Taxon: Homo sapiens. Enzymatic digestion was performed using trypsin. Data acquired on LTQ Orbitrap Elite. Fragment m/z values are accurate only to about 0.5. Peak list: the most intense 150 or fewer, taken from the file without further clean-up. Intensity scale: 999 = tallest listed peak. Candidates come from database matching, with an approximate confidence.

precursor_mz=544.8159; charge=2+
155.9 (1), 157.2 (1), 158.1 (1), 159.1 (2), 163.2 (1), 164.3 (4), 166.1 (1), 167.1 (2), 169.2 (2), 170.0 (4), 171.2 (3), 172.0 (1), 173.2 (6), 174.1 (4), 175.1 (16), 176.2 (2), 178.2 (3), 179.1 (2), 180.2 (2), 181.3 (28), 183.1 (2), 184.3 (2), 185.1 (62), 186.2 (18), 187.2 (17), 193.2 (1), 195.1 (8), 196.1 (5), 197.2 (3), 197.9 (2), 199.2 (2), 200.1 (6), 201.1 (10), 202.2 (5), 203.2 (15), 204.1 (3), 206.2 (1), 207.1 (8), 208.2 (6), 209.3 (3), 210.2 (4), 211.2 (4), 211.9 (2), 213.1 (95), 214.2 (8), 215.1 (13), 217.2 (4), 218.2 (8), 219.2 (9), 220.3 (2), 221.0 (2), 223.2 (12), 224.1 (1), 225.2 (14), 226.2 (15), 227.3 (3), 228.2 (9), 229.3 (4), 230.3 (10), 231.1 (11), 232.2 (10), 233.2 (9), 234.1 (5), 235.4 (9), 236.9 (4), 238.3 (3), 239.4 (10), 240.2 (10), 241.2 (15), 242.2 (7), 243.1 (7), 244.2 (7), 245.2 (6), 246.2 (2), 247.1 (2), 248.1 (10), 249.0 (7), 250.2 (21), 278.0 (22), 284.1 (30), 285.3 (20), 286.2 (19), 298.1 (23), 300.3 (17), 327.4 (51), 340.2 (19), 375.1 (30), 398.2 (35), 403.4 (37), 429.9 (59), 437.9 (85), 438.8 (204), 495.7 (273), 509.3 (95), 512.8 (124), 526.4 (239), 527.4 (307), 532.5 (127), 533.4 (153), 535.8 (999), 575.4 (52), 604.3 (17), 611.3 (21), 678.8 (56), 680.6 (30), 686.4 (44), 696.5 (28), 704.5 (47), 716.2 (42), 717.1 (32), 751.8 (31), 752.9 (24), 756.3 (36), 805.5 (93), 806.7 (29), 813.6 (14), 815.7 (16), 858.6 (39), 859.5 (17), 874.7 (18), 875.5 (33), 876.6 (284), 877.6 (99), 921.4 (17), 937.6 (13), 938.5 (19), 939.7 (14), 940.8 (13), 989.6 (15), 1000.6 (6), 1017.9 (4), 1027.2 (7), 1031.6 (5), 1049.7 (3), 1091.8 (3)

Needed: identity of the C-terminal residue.
Lysine, i.e. K.

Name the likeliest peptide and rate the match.
- VLATETVSHK[+4.0251], secure

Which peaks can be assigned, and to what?
185.1 a2; 213.1 b2; 284.1 b3; 403.4 y7^2+; 438.8 y8^2+; 495.7 y9^2+; 535.8 precursor-H2O^2+; 575.4 y5; 696.5 b7-H2O; 704.5 y6; 805.5 y7; 806.7 y7 13C; 858.6 y8-H2O; 876.6 y8; 877.6 y8 13C

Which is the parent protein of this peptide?
RNA ligase 1 (RLIG1, Q8N999), residues 34 to 43.

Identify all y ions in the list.
y5, y6, y7, y8 and y9.

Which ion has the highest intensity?
m/z 535.8, ion precursor-H2O^2+, the whole peptide after loss of water.

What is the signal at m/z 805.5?
The peak at m/z 805.5 comes from y7, that is, the last 7 residues (TETVSHK), charge 1+.